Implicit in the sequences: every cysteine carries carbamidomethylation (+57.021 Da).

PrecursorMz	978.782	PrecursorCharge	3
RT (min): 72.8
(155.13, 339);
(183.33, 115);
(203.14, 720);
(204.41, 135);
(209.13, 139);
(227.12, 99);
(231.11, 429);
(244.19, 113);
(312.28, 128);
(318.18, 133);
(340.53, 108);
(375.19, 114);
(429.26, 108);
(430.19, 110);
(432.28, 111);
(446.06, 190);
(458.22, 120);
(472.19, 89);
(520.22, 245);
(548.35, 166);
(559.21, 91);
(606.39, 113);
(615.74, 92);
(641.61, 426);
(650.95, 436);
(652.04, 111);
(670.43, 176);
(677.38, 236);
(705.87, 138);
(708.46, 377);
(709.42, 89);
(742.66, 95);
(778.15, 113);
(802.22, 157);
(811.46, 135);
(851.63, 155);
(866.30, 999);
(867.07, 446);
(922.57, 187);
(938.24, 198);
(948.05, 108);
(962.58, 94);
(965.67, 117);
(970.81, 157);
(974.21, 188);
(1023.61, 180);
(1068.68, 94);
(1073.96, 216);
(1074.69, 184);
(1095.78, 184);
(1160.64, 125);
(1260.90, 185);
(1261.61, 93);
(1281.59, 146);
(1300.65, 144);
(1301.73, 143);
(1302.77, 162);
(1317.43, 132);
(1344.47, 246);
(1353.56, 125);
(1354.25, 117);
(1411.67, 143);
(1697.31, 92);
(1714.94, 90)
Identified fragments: [(708.46, "y6"), (1300.65, "y11"), (965.67, "y17 2+"), (1073.96, "y19 2+ +TD"), (1317.43, "y24 2+"), (231.11, "b2 +VM"), (203.14, "a2"), (650.95, "y11 2+ or b13 2+"), (866.30, "b17 2+ or y15 2+"), (709.42, "y6 M+1"), (1301.73, "y11 M+1")]
Peptide: VMADGSDLTDAQPAFDPQTHEPMVSFK
Confidence: probable, 90%
PTMs: none
Intensity explained: 32%
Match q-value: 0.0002
Order taken from the database: V1-M2, D4-L8, T9-D10, A11-D16, P17-E21, P22-K27

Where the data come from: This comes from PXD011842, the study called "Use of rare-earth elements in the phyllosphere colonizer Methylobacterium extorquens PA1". Taxon: Methylorubrum extorquens PA1. Sample conditions: strain: PA1; material: bacterial cells. Peptides were generated by digestion with trypsin. Acquisition details: instrument Orbitrap Fusion, fragmentation HCD. The fragment scans are low resolution (about ±0.5 m/z).